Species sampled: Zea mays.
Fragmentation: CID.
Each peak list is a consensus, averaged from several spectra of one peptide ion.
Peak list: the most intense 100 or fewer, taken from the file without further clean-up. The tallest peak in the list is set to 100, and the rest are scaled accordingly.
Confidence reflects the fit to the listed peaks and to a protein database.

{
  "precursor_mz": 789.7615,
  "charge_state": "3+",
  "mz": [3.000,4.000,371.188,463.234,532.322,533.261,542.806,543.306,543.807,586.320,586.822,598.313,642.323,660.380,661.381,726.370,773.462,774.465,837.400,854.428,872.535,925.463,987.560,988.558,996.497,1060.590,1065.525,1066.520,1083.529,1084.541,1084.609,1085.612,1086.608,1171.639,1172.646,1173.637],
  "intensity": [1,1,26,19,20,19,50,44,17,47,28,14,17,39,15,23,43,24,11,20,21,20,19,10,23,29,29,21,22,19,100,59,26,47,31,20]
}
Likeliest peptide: IEQLNQQAASISPDVIQMLLR
Confidence in the match: almost certain
Competing matches: none in contention
Mods: none | Molecular formula: C102H175N29O33S | Calculated monoisotopic mass: 2366.2628 Da | Share of listed intensity explained: 91% | Backbone bonds with an ion: 14 of 20 | Stretches of unproven order: I1-Q3, L4-N5, M18-R21
Explained peaks: 371.188 [b3], 532.322 [y4], 542.806 [y9^2+], 543.306 [y9^2+ iso1], 543.807 [y9^2+ iso2], 586.320 [y10^2+], 586.822 [y10^2+ iso1], 598.313 [b5], 660.380 [y5], 661.381 [y5 iso1], 726.370 [b6], 773.462 [y6], 774.465 [y6 iso1], 837.400 [b7-NH3], 854.428 [b7], 872.535 [y7], 925.463 [b8], 987.560 [y8], 988.558 [y8 iso1], 996.497 [b9], 1065.525 [b10-H2O], 1066.520 [b10-H2O iso1], 1083.529 [b10], 1084.541 [b10 iso1], 1084.609 [y9], 1085.612 [y9 iso1], 1086.608 [y9 iso2], 1171.639 [y10], 1172.646 [y10 iso1], 1173.637 [y10 iso2]